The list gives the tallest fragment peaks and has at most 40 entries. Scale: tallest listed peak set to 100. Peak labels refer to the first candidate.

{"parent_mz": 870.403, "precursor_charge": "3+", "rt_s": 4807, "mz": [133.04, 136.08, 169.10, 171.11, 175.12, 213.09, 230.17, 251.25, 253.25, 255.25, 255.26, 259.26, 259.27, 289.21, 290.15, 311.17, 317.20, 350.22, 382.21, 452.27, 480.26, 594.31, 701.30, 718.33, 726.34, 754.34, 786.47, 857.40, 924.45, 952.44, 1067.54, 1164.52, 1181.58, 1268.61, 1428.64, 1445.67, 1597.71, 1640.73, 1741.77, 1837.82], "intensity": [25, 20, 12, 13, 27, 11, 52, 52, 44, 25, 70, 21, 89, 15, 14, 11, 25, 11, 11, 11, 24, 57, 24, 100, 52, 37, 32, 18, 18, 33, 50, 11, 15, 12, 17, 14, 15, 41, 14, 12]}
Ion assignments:
718.33 → y7
594.31 → b3
230.17 → cleaved tag
726.34 → a4
1067.54 → y10-NH3
1640.73 → y15-NH3
754.34 → b4
952.44 → b6
175.12 → y1
317.20 → b1
133.04 → imm C(cam)
701.30 → y7-NH3
480.26 → b2
136.08 → imm Y
924.45 → a6
857.40 → y8-NH3
1428.64 → y13-NH3
289.21 → a1
1181.58 → y11-NH3
1741.77 → y16-NH3
1445.67 → y13
1268.61 → y12-NH3
169.10 → internal PA
452.27 → a2
213.09 → internal PD
1164.52 → b8
Putative IDs:
1. (tmt)-SYNC(cam)PTPDC(cam)SNPLRPATGGC(cam)R	probable
Modifications: a TMT 6/10/11-plex tag on the N-terminus, carbamidomethylation on C4, carbamidomethylation on C9 and carbamidomethylation on C20
Molecular formula: C103[13C]4H170N33[15N]O36S3
Monoisotopic mass: 2608.1784 Da
Matched intensity: 64%
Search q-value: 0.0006
Neutral mass: 2608.187 Da
Order taken from the database: P5-T6, P7-D8, C9-R14, P15-C20

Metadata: The material is from Mytilus galloprovincialis. Digestion of the proteins employed trypsin. Instrument of acquisition: LTQ Orbitrap Elite.